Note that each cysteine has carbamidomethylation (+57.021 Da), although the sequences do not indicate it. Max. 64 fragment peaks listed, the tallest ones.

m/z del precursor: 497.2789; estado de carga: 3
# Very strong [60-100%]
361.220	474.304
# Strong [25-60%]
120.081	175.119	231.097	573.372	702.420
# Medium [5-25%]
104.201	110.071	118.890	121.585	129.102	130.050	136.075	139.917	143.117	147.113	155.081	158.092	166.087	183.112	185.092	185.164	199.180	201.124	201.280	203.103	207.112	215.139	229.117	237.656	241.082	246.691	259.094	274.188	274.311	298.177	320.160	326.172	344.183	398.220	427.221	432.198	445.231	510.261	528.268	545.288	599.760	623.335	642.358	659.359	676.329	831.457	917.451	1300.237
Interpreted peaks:
474.304  y4
361.220  y3
573.372  y5
175.119  y1
231.097  b2
702.420  y6
831.457  y7
203.103  a2
344.183  b3
274.188  y2
528.268  b5-H2O
241.082  int(EE-H2O)
201.124  int(LS)
659.359  b6
917.451  b8
427.221  b4-H2O
215.139  int(LT)
237.656  y4++
445.231  b4
183.112  int(LS-H2O)
158.092  y1-NH3
229.117  int(EV)
259.094  int(EE)
326.172  b3-H2O
Shortlist:
1. TELTTLEEVLSVR (firm, 99%)
Calculated monoisotopic mass: 1488.8035 Da
Share of listed intensity explained: 63%
Backbone bonds with an ion: 10 of 12
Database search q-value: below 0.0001
Protein match: Protein tweety homolog 1 (Ttyh1, Q9D3A9)
Position in protein: 153-165
Organism: Mus musculus
Measured neutral mass: 1488.815 Da
Residues the ladder does not order: T1-E2, T5-L6

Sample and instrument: Organism(s): Mus musculus. Sample conditions: material: brain tryptic digest; dose: 100 ng peptide injected. Cleaved with trypsin. Fragment spectra were generated by HCD and measured on Q Exactive.